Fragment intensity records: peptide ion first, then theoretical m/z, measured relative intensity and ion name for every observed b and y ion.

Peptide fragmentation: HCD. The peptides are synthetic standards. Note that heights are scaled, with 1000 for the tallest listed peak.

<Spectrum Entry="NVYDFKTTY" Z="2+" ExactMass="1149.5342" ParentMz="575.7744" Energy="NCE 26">
<mz_array>182.0812 214.1186 283.1288 377.1819 384.1765 469.2187 492.2089 512.2715 518.7529 639.2773 659.3399 767.3723 774.3668 868.4199 937.4302 969.4677 1036.4985</mz_array>
<intensity_array>82 415 34 58 9 27 16 64 18 7 163 5 226 26 1000 29 12</intensity_array>
<label>"y1" "b2" "y2" "b3" "y3" "y7^2" "b4" "y4" "y8^2" "b5" "y5" "b6" "y6" "b7" "y7" "b8" "y8"</label>
</Spectrum>

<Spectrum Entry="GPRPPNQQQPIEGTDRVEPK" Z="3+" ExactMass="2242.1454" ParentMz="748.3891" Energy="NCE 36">
<mz_array>147.1128 155.0815 244.1656 310.1692 311.1826 374.1985 408.2354 438.2278 451.2405 502.2570 550.7834 619.3311 620.8303 628.3777 747.3896 844.4523 875.4482 886.4454 901.4738 935.9796 1000.5009 1003.5068 1030.5164 1143.6005 1240.6532 1342.6863 1368.7118</mz_array>
<intensity_array>130 78 601 106 513 323 66 476 44 360 88 447 149 232 409 68 430 61 485 54 167 459 546 173 1000 57 41</intensity_array>
<label>"y1" "b2" "y2" "b6^2" "b3" "b7^2" "b4" "b8^2" "y8^2" "b9^2" "b10^2" "b6" "y11^2" "y5" "b7" "y7" "b8" "b16^2" "y8" "b17^2" "b18^2" "b9" "y9" "y10" "y11" "b12" "y12"</label>
</Spectrum>

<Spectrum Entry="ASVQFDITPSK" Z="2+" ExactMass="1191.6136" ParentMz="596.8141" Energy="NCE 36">
<mz_array>147.1128 159.0764 234.1448 258.1448 331.1976 386.2034 432.2453 468.2453 533.2719 545.3293 648.2988 660.3563 807.4247 935.4833 1034.5516</mz_array>
<intensity_array>88 106 150 30 1000 28 317 8 15 103 4 163 308 117 26</intensity_array>
<label>"y1" "b2" "y2" "b3" "y3" "b4" "y4" "y8^2" "b5" "y5" "b6" "y6" "y7" "y8" "y9"</label>
</Spectrum>

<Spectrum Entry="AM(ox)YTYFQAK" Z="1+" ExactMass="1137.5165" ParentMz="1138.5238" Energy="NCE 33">
<mz_array>147.1128 218.1499 219.0798 346.2085 382.1431 483.1908 493.2769 646.2542 656.3402 757.3879 793.3225 920.4512 921.3811 992.4182</mz_array>
<intensity_array>57 210 385 427 230 283 1000 146 486 311 104 224 35 39</intensity_array>
<label>"y1" "y2" "b2" "y3" "b3" "b4" "y4" "b5" "y5" "y6" "b6" "y7" "b7" "b8"</label>
</Spectrum>

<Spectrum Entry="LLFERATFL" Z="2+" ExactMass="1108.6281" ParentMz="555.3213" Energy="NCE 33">
<mz_array>132.1019 227.1754 279.1703 374.2438 442.2372 607.3562 659.3875 730.4246 736.3988 831.4723 883.4672 978.5407 996.5513</mz_array>
<intensity_array>64 130 62 5 5 61 26 20 130 114 1000 64 184</intensity_array>
<label>"y1" "b2" "y2" "b3" "y7^2" "y5" "b5" "b6" "y6" "b7" "y7" "b8" "y8"</label>
</Spectrum>